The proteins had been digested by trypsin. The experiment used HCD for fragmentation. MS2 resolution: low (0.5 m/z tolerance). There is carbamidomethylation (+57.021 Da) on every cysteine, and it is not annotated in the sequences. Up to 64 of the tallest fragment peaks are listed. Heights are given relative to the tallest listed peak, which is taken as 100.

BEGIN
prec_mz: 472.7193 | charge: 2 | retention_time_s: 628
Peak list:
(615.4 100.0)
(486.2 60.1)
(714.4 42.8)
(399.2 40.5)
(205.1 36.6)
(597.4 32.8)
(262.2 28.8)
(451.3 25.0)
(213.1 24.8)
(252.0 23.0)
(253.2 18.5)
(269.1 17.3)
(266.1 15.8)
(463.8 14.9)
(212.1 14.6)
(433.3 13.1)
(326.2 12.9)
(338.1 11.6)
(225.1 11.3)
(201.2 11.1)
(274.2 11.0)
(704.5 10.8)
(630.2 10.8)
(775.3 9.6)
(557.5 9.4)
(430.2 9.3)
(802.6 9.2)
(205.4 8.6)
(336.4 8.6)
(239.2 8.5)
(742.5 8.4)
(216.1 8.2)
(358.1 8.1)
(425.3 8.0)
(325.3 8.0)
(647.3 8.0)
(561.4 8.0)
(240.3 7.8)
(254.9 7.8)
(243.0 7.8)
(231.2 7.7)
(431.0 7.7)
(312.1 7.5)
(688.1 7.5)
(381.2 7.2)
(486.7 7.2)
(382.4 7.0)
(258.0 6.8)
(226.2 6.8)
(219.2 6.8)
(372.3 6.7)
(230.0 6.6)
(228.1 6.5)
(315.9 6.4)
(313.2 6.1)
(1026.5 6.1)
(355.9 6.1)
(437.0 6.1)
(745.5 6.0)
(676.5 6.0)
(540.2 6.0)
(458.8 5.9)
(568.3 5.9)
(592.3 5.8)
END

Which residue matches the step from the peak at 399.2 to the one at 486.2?
The step is 87.0; serine (S) has residue mass 87.0 and matches it.

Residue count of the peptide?
Residues: 8.

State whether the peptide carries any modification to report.
None.

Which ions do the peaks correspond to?
213.1,b2-18
231.2,b2
262.2,y2
381.2,y3-18
399.2,y3
463.8,parent-18^2
486.2,y4
615.4,y5
714.4,y6

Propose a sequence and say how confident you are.
ETVESHDK - confident, 99%